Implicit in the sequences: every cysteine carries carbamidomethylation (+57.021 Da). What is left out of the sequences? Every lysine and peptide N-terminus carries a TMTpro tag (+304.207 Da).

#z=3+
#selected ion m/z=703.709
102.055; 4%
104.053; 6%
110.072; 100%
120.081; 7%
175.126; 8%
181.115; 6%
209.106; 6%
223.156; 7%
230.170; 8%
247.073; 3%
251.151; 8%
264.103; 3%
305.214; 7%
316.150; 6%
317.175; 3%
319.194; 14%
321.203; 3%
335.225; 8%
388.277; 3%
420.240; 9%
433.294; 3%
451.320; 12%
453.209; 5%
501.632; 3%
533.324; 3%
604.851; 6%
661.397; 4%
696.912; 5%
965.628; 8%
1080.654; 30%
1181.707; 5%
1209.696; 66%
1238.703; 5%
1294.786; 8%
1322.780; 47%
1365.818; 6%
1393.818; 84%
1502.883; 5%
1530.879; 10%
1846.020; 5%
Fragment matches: {"y2+ +MN": 264.103, "b1+ +D": 420.240, "b2+ +I": 533.324, "b3+ +K": 965.628, "b4+ +D": 1080.654, "b5+ +E": 1209.696, "b6+ +I": 1322.780, "b7+ +A": 1393.818, "b8+ +H": 1530.879, "b11+ +ISD": 1846.020, "y2-NH3+": 247.073, "a5+": 1181.707, "a6+": 1294.786, "a7+": 1365.818, "a8+": 1502.883, "int. HI-CO": 223.156, "int. HI": 251.151, "int. ISD": 316.150, "int. HISD": 453.209, "Imm-E": 102.055, "Imm-M": 104.053, "Imm-H": 110.072, "cleaved tag": 305.214}
Peptide candidates:
- DIKDEIAHISDMN - 99%
Molecular formula: C78[13C]14H151N19[15N]4O30S; Calculated mass: 2108.1069 Da; Bonds covered: 9 of 12; Protein match: Inhibitor of nuclear factor kappa-B kinase-interacting protein (IKBIP, Q70UQ0); Organism: Homo sapiens; Precursor neutral mass: 2108.105 Da

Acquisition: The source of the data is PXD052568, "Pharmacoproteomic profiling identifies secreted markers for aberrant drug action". The sample was obtained from Homo sapiens. Sample details: strain: HepaRG. The proteins were cleaved with trypsin.